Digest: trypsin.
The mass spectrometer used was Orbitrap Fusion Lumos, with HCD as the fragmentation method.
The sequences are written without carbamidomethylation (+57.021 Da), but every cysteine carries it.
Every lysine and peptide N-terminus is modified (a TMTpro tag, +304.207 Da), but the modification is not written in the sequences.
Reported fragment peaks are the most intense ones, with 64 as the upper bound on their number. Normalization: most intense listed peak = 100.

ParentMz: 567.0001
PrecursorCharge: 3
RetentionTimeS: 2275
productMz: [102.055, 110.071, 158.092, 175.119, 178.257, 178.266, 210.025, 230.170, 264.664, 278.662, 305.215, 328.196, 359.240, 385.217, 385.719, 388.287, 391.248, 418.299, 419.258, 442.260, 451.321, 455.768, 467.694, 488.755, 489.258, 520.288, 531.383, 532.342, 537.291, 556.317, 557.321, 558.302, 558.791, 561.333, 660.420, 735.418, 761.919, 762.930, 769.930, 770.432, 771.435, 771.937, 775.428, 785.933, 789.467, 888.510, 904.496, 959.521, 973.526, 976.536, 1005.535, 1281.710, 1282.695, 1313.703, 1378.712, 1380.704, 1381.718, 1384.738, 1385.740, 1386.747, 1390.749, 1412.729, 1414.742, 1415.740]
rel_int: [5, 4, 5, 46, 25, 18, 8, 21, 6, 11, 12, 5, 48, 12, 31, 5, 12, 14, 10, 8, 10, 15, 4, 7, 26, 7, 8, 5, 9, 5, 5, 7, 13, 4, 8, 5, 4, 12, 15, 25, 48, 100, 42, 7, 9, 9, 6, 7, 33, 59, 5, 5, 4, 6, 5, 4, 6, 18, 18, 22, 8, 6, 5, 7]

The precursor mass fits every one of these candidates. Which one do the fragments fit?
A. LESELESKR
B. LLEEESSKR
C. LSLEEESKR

Candidate B: LLEEESSKR.

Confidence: 99%
Fragment assignments:
175.119: y1 +R
391.248: y4^2 +SSK
455.768: y5^2 +E
520.288: y6^2 +E
1281.710: y8 +LE
418.299: b1 +L
531.383: b2 +L
660.420: b3 +E
789.467: b4 +E
1005.535: b6 +ES
762.930: b8^2 +SK
158.092: y1-NH3
561.333: parent-NH3^3
102.055: imm. E
305.215: intact tag